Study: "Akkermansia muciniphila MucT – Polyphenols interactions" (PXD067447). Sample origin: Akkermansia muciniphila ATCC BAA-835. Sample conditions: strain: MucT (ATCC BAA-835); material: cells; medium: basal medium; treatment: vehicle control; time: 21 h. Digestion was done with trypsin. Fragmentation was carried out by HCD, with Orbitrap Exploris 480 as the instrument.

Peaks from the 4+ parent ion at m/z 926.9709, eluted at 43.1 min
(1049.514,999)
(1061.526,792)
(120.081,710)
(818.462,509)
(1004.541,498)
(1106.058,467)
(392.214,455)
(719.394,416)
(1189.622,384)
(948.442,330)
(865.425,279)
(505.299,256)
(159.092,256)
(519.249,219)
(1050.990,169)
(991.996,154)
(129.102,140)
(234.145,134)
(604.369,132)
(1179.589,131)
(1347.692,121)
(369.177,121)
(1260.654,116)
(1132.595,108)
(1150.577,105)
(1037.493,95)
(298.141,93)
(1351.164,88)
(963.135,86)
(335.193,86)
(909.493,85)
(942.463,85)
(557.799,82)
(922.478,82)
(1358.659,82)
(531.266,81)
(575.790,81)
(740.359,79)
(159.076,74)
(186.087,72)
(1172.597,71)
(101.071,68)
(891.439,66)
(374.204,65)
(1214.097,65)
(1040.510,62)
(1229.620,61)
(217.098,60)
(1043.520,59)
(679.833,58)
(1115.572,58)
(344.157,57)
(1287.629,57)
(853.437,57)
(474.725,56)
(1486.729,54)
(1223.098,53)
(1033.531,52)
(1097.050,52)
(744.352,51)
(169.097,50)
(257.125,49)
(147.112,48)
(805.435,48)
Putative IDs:
- EFRVEASELPAEGAKDPGVDLFSAGQWVDVIGTSK (99%)
Chemical formula: C165H254N42O55 | Error: +4.7 ppm | Explained intensity: 86% | Backbone bonds with an ion: 23 of 34 | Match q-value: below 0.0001 | Protein: Large ribosomal subunit protein uL3 (rplC, B2UMU0) | Protein positions: 83-117 | Neutral mass: 3703.854 Da | Order not fixed by the main ion series: E1-E8, P10-A11, G13-A14, K15-D16, P17-G18
Annotated peaks: 101.071 -> imm Q, 120.081 -> imm F, 129.102 -> y1-H2O, 147.112 -> y1, 159.076 -> int(AS), 169.097 -> int(PA), 186.087 -> int(GQ), 234.145 -> y2, 257.125 -> int(AGQ), 298.141 -> int(PAE), 335.193 -> y3, 344.157 -> int(SAGQ), 369.177 -> int(DPGV), 374.204 -> y4-H2O, 392.214 -> y4, 474.725 -> b8++, 505.299 -> y5, 531.266 -> b9++, 557.799 -> y10-H2O++, 604.369 -> y6, 679.833 -> b12++, 719.394 -> y7, 818.462 -> y8, 865.425 -> b16++, 942.463 -> b18++, 948.442 -> b8, 963.135 -> b27+++, 991.996 -> b19++, 1004.541 -> y9, 1033.531 -> a9, 1040.510 -> b20-H2O++, 1043.520 -> b9-H2O, 1049.514 -> b20++, 1061.526 -> b9, 1097.050 -> b21-H2O++, 1106.058 -> b21++, 1115.572 -> y10-NH3, 1132.595 -> y10, 1172.597 -> y11-NH3, 1179.589 -> b22++, 1189.622 -> y11, 1214.097 -> b23-H2O++, 1223.098 -> b23++, 1229.620 -> b11, 1260.654 -> y12, 1347.692 -> y13, 1351.164 -> b26++, 1358.659 -> b12, 1486.729 -> b14